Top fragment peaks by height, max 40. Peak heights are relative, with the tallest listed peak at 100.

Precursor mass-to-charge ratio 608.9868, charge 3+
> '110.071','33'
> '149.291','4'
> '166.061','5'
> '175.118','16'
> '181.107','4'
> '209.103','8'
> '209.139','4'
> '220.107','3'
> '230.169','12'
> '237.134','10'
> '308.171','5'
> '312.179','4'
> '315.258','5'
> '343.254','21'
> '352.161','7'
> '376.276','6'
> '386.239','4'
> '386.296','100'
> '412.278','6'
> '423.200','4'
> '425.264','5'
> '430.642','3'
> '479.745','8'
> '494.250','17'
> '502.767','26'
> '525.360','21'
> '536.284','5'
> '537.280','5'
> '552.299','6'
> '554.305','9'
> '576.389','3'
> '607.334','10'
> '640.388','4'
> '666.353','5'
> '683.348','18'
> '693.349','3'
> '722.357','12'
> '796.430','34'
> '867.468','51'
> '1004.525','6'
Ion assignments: y1 +R 175.12; y2 +H 312.18; y3 +L 425.26; y4 +E 554.31; y5 +E 683.35; y6 +L 796.43; y7 +A 867.47; y8 +H 1004.53; y8^2+ 502.77; y9^2+ +V 552.30; y11^2+ +LD 666.35; b1 +[+229.1629]-L 343.25; b2 +C[+47.9847] 494.25; b3 +L 607.33; b4 +D 722.36; b6^2+ +VH 479.75; y4-H2O 536.28; y4-NH3 537.28; a1 315.26; int HA-CO 181.11; int HA 209.10; int VH-CO 209.14; int VH 237.13; int VHA 308.17; int DVH 352.16; int DVHA 423.20; immonium H 110.07; whole tag 230.17
Potential peptides:
- [+229.1629]-LC[+47.9847]LDVHALEELHR (very likely, 90%)
Modifications: a TMT 6/10/11-plex tag on the N-terminus and trioxidation on C2
Molecular formula: C75[13C]4H130N21[15N]O25S
Monoisotopic mass: 1823.9403 Da
Species: Mus musculus
Measured neutral mass: 1823.939 Da
Residues the ladder does not order: none

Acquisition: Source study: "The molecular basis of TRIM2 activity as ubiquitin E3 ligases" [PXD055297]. The study covers Homo sapiens and Mus musculus. Sample details: method: TMT isobaric labelling, high pH reversed-phase fractionation, nanoLC-MS/MS DDA; fraction: fraction 10. The protein sample was treated with trypsin for digestion. Method used for fragmentation: HCD.